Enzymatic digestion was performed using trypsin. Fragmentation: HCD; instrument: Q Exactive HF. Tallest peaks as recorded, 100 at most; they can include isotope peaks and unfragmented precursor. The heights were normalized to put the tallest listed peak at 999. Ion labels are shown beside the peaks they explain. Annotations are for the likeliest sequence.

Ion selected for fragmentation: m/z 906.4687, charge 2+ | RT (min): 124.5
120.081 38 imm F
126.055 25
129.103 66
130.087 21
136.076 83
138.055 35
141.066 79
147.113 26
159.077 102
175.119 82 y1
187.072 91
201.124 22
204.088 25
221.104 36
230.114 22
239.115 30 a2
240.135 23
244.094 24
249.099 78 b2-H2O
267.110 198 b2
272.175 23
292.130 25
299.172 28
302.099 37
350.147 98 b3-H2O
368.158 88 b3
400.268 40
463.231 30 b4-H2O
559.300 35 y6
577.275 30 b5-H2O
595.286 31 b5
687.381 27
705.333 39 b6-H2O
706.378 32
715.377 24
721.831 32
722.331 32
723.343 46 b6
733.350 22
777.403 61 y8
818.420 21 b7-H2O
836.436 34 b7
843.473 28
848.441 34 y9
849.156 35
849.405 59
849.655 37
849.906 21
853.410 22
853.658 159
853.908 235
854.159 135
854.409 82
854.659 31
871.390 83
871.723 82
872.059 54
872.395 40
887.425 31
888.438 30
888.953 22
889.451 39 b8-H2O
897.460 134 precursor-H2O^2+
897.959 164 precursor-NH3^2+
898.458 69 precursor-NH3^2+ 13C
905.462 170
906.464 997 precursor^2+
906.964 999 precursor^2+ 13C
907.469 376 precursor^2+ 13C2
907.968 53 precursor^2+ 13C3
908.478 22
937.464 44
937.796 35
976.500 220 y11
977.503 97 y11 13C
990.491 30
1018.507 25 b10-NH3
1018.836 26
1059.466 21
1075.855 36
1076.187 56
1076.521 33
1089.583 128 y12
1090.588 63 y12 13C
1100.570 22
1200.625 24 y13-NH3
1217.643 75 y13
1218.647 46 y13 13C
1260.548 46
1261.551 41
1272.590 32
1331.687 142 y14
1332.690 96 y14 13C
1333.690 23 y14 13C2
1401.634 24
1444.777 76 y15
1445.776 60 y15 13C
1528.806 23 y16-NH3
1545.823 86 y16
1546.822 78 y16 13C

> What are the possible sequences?
EHTLNQLAGAAFGAAGQR
Certainty: confident